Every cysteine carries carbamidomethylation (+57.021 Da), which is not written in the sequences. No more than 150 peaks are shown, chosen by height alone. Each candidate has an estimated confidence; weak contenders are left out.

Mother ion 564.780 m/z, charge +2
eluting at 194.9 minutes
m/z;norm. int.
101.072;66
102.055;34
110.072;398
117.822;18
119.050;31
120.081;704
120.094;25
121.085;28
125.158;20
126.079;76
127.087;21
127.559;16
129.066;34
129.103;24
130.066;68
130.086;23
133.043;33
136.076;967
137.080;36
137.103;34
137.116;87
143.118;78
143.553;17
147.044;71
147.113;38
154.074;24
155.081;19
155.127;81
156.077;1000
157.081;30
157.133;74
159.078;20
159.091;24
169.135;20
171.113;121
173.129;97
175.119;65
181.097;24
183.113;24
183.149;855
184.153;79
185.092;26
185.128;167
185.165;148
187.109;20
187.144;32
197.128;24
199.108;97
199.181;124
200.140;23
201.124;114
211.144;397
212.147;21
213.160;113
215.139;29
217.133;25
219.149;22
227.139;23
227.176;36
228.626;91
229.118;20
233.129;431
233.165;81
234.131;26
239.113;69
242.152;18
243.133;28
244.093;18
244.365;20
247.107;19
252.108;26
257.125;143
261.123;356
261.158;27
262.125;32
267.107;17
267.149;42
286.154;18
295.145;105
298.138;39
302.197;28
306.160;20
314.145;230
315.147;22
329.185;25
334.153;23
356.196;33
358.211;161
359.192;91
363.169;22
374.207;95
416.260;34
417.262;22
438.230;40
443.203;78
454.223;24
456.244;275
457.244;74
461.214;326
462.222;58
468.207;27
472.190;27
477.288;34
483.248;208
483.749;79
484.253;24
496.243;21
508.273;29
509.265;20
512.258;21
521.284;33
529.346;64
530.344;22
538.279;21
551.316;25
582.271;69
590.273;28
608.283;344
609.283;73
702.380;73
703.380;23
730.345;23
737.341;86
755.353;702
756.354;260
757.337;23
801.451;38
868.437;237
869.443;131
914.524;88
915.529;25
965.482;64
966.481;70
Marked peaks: 156.08 = y1; 257.13 = y2; 314.15 = y3; 461.21 = y4; 608.28 = y5; 755.35 = y6; 868.44 = y7; 965.48 = y8; 483.25 = y8++; 261.12 = b2; 374.21 = b3; 239.11 = y2-H2O; 443.20 = y4-H2O; 590.27 = y5-H2O; 737.34 = y6-H2O; 356.20 = b3-H2O; 233.13 = a2; 159.08 = int GT; 183.15 = int PI-CO; 211.14 = int PI; 233.17 = int IF-CO; 261.16 = int IF; 267.15 = int FF-CO; 295.15 = int FF; 358.21 = int PIF; 110.07 = Imm-H; 120.08 = Imm-F; 136.08 = Imm-Y; 121.09 = Imm-F iso1; 137.08 = Imm-Y iso1; 157.08 = y1 iso1; 184.15 = int PI-CO iso1; 212.15 = int PI iso1; 234.13 = a2 iso1; 262.13 = b2 iso1; 315.15 = y3 iso1; 462.22 = y4 iso1; 483.75 = y8++ iso1; 484.25 = y8++ iso2; 609.28 = y5 iso1; 756.35 = y6 iso1; 869.44 = y7 iso1; 966.48 = y8 iso1
First choice: YPIFFFGTH
Conf.: firm
Modified residues: none
Elemental formula: C59H73N11O12
Calculated monoisotopic mass: 1127.5440 Da
Backbone bonds with an ion: 8 of 8
Observed mass: 1127.545 Da

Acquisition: organism=Homo sapiens. Fragmentation technique: HCD.